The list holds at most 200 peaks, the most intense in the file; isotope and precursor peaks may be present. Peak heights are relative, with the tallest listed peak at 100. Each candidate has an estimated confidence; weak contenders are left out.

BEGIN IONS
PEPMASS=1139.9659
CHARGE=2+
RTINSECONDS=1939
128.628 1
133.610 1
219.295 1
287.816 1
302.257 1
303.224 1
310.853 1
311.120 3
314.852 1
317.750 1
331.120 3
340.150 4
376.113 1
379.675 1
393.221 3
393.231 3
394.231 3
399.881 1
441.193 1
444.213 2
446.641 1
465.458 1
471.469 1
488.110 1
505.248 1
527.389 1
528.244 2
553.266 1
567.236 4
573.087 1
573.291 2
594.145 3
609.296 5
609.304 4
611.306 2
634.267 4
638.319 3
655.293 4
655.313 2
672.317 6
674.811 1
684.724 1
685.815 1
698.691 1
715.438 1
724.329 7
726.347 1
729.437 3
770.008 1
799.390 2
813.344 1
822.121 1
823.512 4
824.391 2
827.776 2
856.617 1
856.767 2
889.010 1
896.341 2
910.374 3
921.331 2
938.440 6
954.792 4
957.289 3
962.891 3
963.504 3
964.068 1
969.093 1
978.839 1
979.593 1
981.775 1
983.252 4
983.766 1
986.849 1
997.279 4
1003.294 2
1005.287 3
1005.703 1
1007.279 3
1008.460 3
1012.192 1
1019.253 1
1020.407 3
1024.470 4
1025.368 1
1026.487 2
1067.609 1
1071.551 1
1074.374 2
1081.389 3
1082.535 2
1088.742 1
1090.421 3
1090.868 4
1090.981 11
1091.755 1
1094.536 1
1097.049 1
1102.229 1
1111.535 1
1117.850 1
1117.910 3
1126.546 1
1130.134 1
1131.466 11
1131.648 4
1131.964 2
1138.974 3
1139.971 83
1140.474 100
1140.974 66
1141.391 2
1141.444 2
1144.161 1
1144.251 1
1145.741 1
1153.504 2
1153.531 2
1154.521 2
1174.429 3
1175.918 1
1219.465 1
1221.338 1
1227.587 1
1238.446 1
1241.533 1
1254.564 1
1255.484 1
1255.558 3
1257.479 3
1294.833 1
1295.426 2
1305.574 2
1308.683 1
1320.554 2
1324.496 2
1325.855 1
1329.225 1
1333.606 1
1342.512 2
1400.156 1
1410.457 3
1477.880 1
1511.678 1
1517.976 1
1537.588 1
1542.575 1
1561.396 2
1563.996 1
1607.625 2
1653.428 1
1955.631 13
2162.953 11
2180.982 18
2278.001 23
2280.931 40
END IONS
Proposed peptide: ELNSEVGS[+79.9663]ETESNVDSEFAR
Probability: 0.95
Molecular formula: C89H140N25O43P; Calculated monoisotopic mass: 2277.9274 Da; Share of listed intensity explained: 51%; Protein match: Dystrobrevin alpha (DTNA, Q9Y4J8); Protein positions: 634-653; Residues whose order the peaks leave open: E1-S4, E5-V6, G7-S8, N13-V14, S16-E17, F18-R20
Assigned peaks: b3-NH3 340.150, y3 393.221, b4 444.213, y4-NH3 505.248, y5 609.296, b6-NH3 655.293, b6 672.317, y6 724.329, b8 896.341, y9 1024.470, b9 1025.368, precursor-H3PO4(2+) 1090.981, precursor-NH3(2+) 1131.466, precursor-NH3(2+)+i 1131.964, precursor(2+) 1139.971, precursor(2+)+i 1140.474, precursor(2+)+2i 1140.974, y10 1153.504, b11-NH3 1238.446, y11 1254.564, b11 1255.484, b12-H2O 1324.496, b12 1342.512, b14-H2O 1537.588, y14 1607.625

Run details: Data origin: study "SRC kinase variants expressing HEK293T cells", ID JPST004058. The sample is from Homo sapiens. The sample: strain: HEK293T; material: cell lysate; extract: TiO2 phosphopeptide enrichment. Proteins were cut into peptides with trypsin.